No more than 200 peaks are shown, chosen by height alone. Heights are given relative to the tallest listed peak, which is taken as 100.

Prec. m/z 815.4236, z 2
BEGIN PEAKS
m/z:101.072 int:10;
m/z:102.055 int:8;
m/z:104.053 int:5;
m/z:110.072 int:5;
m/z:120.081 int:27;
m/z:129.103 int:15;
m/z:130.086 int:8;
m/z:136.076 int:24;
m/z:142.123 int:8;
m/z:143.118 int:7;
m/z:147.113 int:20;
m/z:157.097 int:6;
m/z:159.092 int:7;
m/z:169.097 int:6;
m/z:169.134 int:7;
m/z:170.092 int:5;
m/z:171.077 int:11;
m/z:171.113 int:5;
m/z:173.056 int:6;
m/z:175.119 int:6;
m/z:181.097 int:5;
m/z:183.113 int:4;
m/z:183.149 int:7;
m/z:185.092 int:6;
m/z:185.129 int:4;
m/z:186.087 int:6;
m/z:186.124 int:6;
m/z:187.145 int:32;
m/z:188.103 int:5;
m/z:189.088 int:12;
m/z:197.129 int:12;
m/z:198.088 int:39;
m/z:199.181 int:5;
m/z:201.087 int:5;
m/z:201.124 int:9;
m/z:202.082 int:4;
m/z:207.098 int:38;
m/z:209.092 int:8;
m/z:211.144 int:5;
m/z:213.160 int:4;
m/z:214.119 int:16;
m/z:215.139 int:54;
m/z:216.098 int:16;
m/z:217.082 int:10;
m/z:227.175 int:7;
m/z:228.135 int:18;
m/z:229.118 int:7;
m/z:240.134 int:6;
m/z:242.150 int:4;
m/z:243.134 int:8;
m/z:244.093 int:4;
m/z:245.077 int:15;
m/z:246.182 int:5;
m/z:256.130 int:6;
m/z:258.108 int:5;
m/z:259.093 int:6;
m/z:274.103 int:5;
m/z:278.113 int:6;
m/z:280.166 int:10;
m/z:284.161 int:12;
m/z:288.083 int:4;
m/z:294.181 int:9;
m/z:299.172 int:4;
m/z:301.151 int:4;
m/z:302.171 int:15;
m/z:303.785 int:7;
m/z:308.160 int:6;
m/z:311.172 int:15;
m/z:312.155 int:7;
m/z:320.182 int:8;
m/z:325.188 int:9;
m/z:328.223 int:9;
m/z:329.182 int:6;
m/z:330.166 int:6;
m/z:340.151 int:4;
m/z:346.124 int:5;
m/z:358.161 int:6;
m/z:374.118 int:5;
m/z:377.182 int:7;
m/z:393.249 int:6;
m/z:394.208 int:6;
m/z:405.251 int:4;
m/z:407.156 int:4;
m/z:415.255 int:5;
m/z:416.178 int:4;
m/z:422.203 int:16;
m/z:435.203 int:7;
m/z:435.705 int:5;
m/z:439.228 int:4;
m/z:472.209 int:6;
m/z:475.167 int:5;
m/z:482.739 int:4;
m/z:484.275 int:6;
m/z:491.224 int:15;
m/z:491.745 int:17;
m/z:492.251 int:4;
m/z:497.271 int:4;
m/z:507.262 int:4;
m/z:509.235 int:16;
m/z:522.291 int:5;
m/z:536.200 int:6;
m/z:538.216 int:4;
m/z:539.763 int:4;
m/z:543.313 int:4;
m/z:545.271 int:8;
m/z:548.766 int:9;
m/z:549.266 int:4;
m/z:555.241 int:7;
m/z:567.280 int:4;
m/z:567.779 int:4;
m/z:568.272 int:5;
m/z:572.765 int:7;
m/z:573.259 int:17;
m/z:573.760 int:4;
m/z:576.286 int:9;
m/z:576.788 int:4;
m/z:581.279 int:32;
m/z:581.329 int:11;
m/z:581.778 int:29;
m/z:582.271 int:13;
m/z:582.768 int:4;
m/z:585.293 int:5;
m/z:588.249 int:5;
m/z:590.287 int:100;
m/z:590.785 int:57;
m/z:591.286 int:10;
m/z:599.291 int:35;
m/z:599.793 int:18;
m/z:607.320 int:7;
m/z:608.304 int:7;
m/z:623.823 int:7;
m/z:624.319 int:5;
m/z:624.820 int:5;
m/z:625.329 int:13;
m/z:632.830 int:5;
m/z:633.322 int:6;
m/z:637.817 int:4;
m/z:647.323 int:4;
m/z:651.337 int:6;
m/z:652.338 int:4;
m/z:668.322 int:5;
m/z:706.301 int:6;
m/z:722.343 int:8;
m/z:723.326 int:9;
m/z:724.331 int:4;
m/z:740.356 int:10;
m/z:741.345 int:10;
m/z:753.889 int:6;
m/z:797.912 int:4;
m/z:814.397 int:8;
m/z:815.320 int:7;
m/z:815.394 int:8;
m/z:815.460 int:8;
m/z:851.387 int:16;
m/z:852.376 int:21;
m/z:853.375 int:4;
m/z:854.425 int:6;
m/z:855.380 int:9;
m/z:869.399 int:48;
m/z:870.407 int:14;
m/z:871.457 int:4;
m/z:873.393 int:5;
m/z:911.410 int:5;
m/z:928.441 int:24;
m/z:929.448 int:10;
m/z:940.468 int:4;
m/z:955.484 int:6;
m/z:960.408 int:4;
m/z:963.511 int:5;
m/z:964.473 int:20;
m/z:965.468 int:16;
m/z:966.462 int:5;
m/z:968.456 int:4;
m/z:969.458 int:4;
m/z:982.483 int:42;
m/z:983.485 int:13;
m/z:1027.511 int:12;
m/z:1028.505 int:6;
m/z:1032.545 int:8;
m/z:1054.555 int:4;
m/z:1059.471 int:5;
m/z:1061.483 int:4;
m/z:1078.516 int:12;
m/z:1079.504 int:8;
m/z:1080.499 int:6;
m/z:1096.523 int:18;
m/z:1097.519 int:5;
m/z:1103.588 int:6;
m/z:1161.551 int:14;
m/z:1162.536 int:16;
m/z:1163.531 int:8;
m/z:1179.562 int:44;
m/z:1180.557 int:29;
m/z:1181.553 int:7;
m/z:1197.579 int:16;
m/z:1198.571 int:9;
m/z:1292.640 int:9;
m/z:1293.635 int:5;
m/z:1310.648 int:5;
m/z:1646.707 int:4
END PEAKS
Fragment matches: 207.098: y2, 320.182: y3, 325.188: b3, 439.228: b4, 625.329: b6, 740.356: b7, 869.399: b8, 982.483: b9, 1096.523: b10, 1197.579: b11, 1310.648: b12, 189.088: y2-H2O, 302.171: y3-H2O, 415.255: y4-H2O, 209.092: b2-NH3, 308.160: b3-NH3, 422.203: b4-NH3, 509.235: b5-NH3, 607.320: b6-H2O, 608.304: b6-NH3, 722.343: b7-H2O, 723.326: b7-NH3, 851.387: b8-H2O, 852.376: b8-NH3, 964.473: b9-H2O, 1078.516: b10-H2O, 1079.504: b10-NH3, 1179.562: b11-H2O, 1292.640: b12-H2O, 101.072: a1, 301.151: internal VNS, 311.172: internal PVN, 328.223: internal TLL, 329.182: internal LNT, 340.151: internal DEL-H2O, 358.161: internal DEL, 416.178: internal NSVD, 497.271: internal PVNSV, 102.055: imm E, 724.331: b7-NH3 iso1, 853.375: b8-NH3 iso1, 870.407: b8 iso1, 965.468: b9-H2O iso1, 983.485: b9 iso1, 1080.499: b10-NH3 iso1, 1097.519: b10 iso1, 1180.557: b11-H2O iso1, 1181.553: b11-H2O iso2, 1293.635: b12-H2O iso1
Match: QPVNSVDELNTLLTS (confidence 99%)
Chemical formula: C69H116N18O27; Mass error: +4.2 ppm; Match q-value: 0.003; Residues whose order the peaks leave open: Q1-V3, S5-V6, T14-S15

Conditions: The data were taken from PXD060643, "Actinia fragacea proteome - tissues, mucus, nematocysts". The sample comes from Actinia fragacea. Sample details: extract: SDT buffer protein extract, trypsin digest. The digest was prepared with trypsin. For these measurements the instrument was Q Exactive HF and fragmentation was done by HCD.